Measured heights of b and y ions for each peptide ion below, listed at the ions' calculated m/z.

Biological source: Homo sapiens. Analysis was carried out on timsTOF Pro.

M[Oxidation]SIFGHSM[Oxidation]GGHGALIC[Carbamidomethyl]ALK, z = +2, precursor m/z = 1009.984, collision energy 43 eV
(331.234, 100) (y3)
(348.159, 78) (b3)
(491.265, 33) (y4)
(604.349, 69) (y5)
(689.308, 37) (b6)
(717.433, 65) (y6)
(788.470, 76) (y7)
(845.491, 65) (y8)
(982.550, 24) (y9)
(1302.535, 13) (b13)
(1467.719, 12) (y14)

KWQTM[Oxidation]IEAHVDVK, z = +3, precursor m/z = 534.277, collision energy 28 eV
(246.181, 73) (y2)
(299.171, 58) (y5(2+))
(315.182, 100) (b2)
(361.208, 40) (y3)
(443.240, 38) (b3)
(460.277, 40) (y4)
(529.271, 64) (y9(2+))
(544.288, 31) (b4)
(579.795, 88) (y10(2+))
(597.336, 34) (y5)
(620.811, 62) (b10(2+))
(668.373, 98) (y6)
(678.324, 100) (b11(2+))
(691.323, 22) (b5)
(727.858, 72) (b12(2+))
(736.864, 47) (y12(2+))
(797.415, 45) (y7)
(804.407, 52) (b6)
(910.499, 49) (y8)
(933.450, 11) (b7)
(1004.487, 43) (b8)
(1141.546, 11) (b9)
(1158.582, 48) (y10)

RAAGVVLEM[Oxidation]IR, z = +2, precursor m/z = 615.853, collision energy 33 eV
(228.146, 47) (b2)
(288.203, 33) (y2)
(356.204, 13) (b4)
(435.238, 40) (y3)
(455.272, 48) (b5)
(554.341, 100) (b6)
(564.281, 5) (y4)
(667.425, 55) (b7)
(677.365, 21) (y5)
(776.433, 21) (y6)
(796.468, 42) (b8)
(875.502, 12) (y7)
(932.523, 23) (y8)
(943.503, 27) (b9)
(1003.560, 6) (y9)
(1074.598, 34) (y10)

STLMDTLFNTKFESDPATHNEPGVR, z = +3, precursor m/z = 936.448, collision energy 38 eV
(302.171, 56) (b3)
(428.262, 40) (y4)
(433.212, 96) (b4)
(455.230, 49) (y8(2+))
(539.275, 72) (y10(2+))
(548.238, 56) (b5)
(640.305, 75) (y12(2+))
(649.286, 11) (b6)
(762.370, 100) (b7)
(808.406, 12) (y7)
(842.408, 52) (y15(2+))
(892.932, 53) (y16(2+))
(909.454, 36) (y8)
(949.953, 35) (y17(2+))
(1000.469, 46) (b18(2+))
(1023.487, 11) (y18(2+))
(1077.544, 21) (y10)
(1080.029, 50) (y19(2+))
(1188.067, 27) (y21(2+))
(1190.542, 68) (b21(2+))
(1192.571, 54) (y11)
(1310.129, 68) (y23(2+))

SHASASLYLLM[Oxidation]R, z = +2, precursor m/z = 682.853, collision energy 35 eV
(225.098, 98) (b2)
(296.135, 100) (b3)
(322.154, 27) (y2)
(383.167, 63) (b4)
(435.238, 32) (y3)
(454.204, 16) (b5)
(541.237, 5) (b6)
(548.323, 28) (y4)
(654.321, 27) (b7)
(711.386, 23) (y5)
(817.384, 11) (b8)
(824.470, 18) (y6)
(911.502, 18) (y7)
(930.468, 5) (b9)
(982.539, 16) (y8)
(1069.571, 27) (y9)
(1140.608, 55) (y10)

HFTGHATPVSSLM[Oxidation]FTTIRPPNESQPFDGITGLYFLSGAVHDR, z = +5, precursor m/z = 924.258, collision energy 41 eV
(285.135, 12) (b2)
(290.146, 5) (y2)
(290.635, 27) (b5(2+))
(299.159, 6) (y5(2+))
(326.154, 21) (b6(2+))
(371.186, 19) (y7(2+))
(376.677, 22) (b7(2+))
(425.204, 16) (b8(2+))
(427.205, 22) (y3)
(427.728, 22) (y8(2+))
(443.204, 11) (b4)
(474.738, 39) (b9(2+))
(501.262, 18) (y9(2+))
(518.254, 29) (b10(2+))
(526.273, 41) (y4)
(561.770, 33) (b11(2+))
(580.263, 19) (b5)
(582.793, 17) (y10(2+))
(597.310, 29) (y5)
(618.312, 18) (b12(2+))
(639.336, 16) (y11(2+))
(651.300, 22) (b6)
(654.332, 56) (y6)
(667.846, 15) (y12(2+))
(691.830, 40) (b13(2+))
(718.370, 18) (y13(2+))
(741.364, 100) (y7)
(752.347, 55) (b7)
(765.364, 25) (b14(2+))
(774.912, 12) (y14(2+))
(803.423, 16) (y15(2+))
(815.888, 13) (b15(2+))
(849.400, 3) (b8)
(854.448, 58) (y8)
(860.936, 14) (y16(2+))
(922.954, 24) (b17(2+))
(934.471, 15) (y17(2+))
(948.469, 13) (b9)
(982.997, 36) (y18(2+))
(1001.004, 19) (b18(2+))
(1001.516, 55) (y9)
(1035.501, 7) (b10)
(1047.026, 14) (y19(2+))
(1090.542, 14) (y20(2+))
(1122.533, 12) (b11)
(1155.078, 7) (b21(2+))
(1164.580, 39) (y10)
(1219.600, 9) (b22(2+))
(1235.617, 6) (b12)
(1263.116, 25) (b23(2+))
(1309.138, 14) (y24(2+))
(1327.145, 19) (b24(2+))
(1334.685, 11) (y12)
(1435.733, 16) (y13)
(1494.254, 16) (y27(2+))
(1529.721, 11) (b14)
(1605.838, 14) (y15)
(1630.768, 3) (b15)
(1691.830, 17) (y30(2+))

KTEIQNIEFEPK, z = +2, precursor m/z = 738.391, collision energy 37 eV
(244.166, 100) (y2)
(359.193, 61) (b3)
(373.208, 41) (y3)
(472.277, 84) (b4)
(520.277, 62) (y4)
(600.335, 48) (b5)
(649.319, 69) (y5)
(714.378, 32) (b6)
(762.403, 75) (y6)
(827.462, 23) (b7)
(876.446, 58) (y7)
(956.505, 32) (b8)
(1004.505, 31) (y8)
(1117.589, 12) (y9)
(1232.616, 44) (b10)
(1246.631, 51) (y10)

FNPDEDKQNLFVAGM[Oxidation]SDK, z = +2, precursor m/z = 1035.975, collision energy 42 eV
(262.140, 42) (y2)
(349.172, 73) (y3)
(553.229, 14) (y5)
(603.241, 76) (b5)
(624.266, 42) (y6)
(723.334, 100) (y7)
(846.363, 13) (b7)
(870.403, 14) (y8)
(974.421, 57) (b8)
(983.487, 15) (y9)
(1088.464, 39) (b9)

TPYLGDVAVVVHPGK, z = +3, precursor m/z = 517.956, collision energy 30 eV
(204.134, 20) (y2)
(301.187, 87) (y3)
(318.695, 26) (y6(2+))
(362.171, 23) (b3)
(368.229, 29) (y7(2+))
(403.748, 18) (y8(2+))
(438.246, 59) (y4)
(475.255, 25) (b4)
(532.277, 30) (b5)
(537.314, 46) (y5)
(539.306, 10) (y11(2+))
(595.848, 11) (y12(2+))
(636.383, 100) (y6)
(647.304, 94) (b6)
(703.377, 3) (b14(2+))
(735.451, 34) (y7)
(746.372, 73) (b7)
(806.488, 27) (y8)
(817.409, 30) (b8)
(905.557, 12) (y9)
(916.477, 9) (b9)
(1020.584, 2) (y10)
(1077.605, 13) (y11)
(1190.689, 9) (y12)

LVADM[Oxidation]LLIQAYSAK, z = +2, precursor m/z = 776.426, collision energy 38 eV
(213.160, 71) (b2)
(218.150, 47) (y2)
(284.197, 100) (b3)
(305.182, 56) (y3)
(399.224, 43) (b4)
(468.245, 64) (y4)
(539.282, 64) (y5)
(546.259, 52) (b5)
(659.343, 73) (b6)
(667.341, 55) (y6)
(772.427, 48) (b7)
(780.425, 87) (y7)
(893.509, 43) (y8)
(1006.593, 54) (y9)
(1084.607, 11) (b10)
(1339.693, 15) (y12)

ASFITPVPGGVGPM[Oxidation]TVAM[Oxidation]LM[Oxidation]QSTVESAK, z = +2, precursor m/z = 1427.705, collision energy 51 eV
(305.182, 44) (y3)
(419.229, 42) (b4)
(434.225, 13) (y4)
(520.277, 88) (b5)
(617.329, 62) (b6)
(634.341, 61) (y6)
(716.398, 15) (b7)
(849.431, 47) (y8)
(870.472, 12) (b9)
(927.493, 68) (b10)
(1026.562, 38) (b11)
(1109.551, 12) (y10)
(1426.692, 100) (y13)
(1428.719, 64) (b15)